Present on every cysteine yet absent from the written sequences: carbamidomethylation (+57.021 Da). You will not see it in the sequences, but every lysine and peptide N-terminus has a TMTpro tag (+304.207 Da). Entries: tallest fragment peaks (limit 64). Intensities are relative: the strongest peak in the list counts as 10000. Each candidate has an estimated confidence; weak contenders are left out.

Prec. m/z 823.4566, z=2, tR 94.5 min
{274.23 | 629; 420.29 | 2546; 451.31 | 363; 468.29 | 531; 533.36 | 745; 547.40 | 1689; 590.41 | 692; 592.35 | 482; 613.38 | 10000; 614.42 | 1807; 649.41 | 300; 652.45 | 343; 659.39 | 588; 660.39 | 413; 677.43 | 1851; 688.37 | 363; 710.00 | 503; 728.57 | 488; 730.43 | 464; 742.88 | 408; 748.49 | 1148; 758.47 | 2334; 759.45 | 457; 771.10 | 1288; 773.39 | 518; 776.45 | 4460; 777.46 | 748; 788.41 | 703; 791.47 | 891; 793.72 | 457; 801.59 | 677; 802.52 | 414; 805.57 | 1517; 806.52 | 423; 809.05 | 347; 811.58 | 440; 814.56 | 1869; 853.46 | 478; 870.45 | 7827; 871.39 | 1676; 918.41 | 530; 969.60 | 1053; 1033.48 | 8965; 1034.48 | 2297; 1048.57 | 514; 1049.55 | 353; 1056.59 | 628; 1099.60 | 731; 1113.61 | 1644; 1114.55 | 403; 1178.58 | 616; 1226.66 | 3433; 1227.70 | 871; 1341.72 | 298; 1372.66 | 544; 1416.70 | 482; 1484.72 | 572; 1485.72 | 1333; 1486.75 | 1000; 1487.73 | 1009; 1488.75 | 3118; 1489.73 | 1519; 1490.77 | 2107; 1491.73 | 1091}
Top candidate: DLGSVPPELTASR
Assignment confidence: 99%
Could also be: n/a
Chemical formula: C65[13C]7H121N17[15N]2O24 | Mass error: -1.3 ppm | Backbone bonds with an ion: 7 of 12 | Measured neutral mass: 1644.899 Da | Residues the ladder does not order: P7-E8, L9-R13
Peaks accounted for: 547.40 y5+ | 773.39 y7+ | 870.45 y8+ | 969.60 y9+ | 1056.59 y10+ | 1113.61 y11+ | 1226.66 y12+ | 420.29 b1+ | 533.36 b2+ | 590.41 b3+ | 677.43 b4+ | 776.45 b5+ | 1099.60 b8+ | 853.46 y8-NH3+ | 758.47 b5-H2O+ | 649.41 a4+ | 748.49 a5+ | 814.56 parent-H2O++ | 777.46 b5+ M+1 | 871.39 y8+ M+1 | 1114.55 y11+ M+1 | 1227.70 y12+ M+1

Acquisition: The sample under study is from Homo sapiens. The study asks which host proteins associate with Zika virus subgenomic flaviviral RNA (sfRNA) during infection. HEK293 cells expressing a BoxB-tagged sfRNA or a control RNA motif together with the BASU biotin ligase were infected with Zika virus or mock-infected, and biotinylated proteins were captured on streptavidin and quantified by isobaric-labelled LC-MS/MS. Conditions of this sample: strain: HEK293; material: streptavidin pulldown of cell lysate; extract: biotinylated proteins (BASU proximity labelling, streptavidin enrichment); mixed conditions: ZIKV sfRNA-BoxB or control RNA motif, Zika virus or mock infection. The proteins had been digested by trypsin. How were the spectra acquired? On Q Exactive HF, using CID. Fragment m/z values are accurate only to about 0.5.